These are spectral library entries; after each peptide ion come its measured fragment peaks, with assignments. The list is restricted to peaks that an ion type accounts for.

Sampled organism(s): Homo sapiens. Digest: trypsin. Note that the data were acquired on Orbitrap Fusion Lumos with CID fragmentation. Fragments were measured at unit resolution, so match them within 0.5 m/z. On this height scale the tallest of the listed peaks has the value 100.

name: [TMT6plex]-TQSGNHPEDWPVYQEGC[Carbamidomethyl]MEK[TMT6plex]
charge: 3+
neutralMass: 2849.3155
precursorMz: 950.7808
| n | Ion m/z | height [%] | assignment |
| --- | --- | --- | --- |
| 1 | 540.91 | 21 | b8^2+ |
| 2 | 598.55 | 100 | b9^2+ |
| 3 | 636.40 | 13 | y3 |
| 4 | 691.63 | 85 | b10^2+ |
| 5 | 717.43 | 20 | b5 |
| 6 | 735.69 | 29 | y10^2+ |
| 7 | 740.09 | 21 | b11^2+ |
| 8 | 789.74 | 54 | b12^2+ |
| 9 | 796.49 | 14 | y4 |
| 10 | 828.74 | 43 | y11^2+ |
| 11 | 853.49 | 51 | y5 |
| 12 | 854.50 | 86 | b6 |
| 13 | 855.47 | 31 | b6 isotope |
| 14 | 871.12 | 28 | b13^2+ |
| 15 | 935.22 | 32 | b14^2+ |
| 16 | 982.60 | 42 | y6 |
| 17 | 983.52 | 18 | y6 isotope |
| 18 | 999.33 | 66 | y14^2+ or b15^2+ |
| 19 | 1028.35 | 13 | b16^2+ |
| 20 | 1108.44 | 12 | b17^2+ |
| 21 | 1110.50 | 27 | y7 |
| 22 | 1111.55 | 18 | y7 isotope |
| 23 | 1195.65 | 29 | b9 |
| 24 | 1238.50 | 28 | b19^2+ |
| 25 | 1273.66 | 38 | y8 |
| 26 | 1274.62 | 30 | y8 isotope |
| 27 | 1381.68 | 25 | b10 |
| 28 | 1382.70 | 24 | b10 isotope |
| 29 | 1469.77 | 59 | y10 |
| 30 | 1470.75 | 58 | y10 isotope |
| 31 | 1655.82 | 14 | y11 |
| 32 | 1656.86 | 14 | y11 isotope |
$$$$
Confidence in the match: almost certain, 99%

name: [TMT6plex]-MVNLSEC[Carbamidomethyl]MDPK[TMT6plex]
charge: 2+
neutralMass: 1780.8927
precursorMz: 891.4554
| n | Ion m/z | height [%] | assignment |
| --- | --- | --- | --- |
| 1 | 361.25 | 2 | b1 |
| 2 | 376.27 | 4 | y1 |
| 3 | 460.31 | 2 | b2 |
| 4 | 473.40 | 68 | y2 |
| 5 | 574.41 | 3 | b3 |
| 6 | 687.44 | 4 | b4 |
| 7 | 774.58 | 3 | b5 |
| 8 | 882.71 | 3 | p-H2O^2+ |
| 9 | 903.55 | 4 | b6 |
| 10 | 1063.52 | 2 | b7 |
| 11 | 1095.60 | 4 | y7 |
| 12 | 1194.69 | 2 | b8 |
| 13 | 1291.65 | 2 | b9-H2O |
| 14 | 1292.58 | 3 | b9-NH3 |
| 15 | 1309.65 | 100 | b9 |
| 16 | 1310.64 | 7 | b9 isotope |
| 17 | 1322.69 | 3 | y9 |
| 18 | 1421.78 | 2 | y10 |
$$$$
Confidence in the match: almost certain, 99%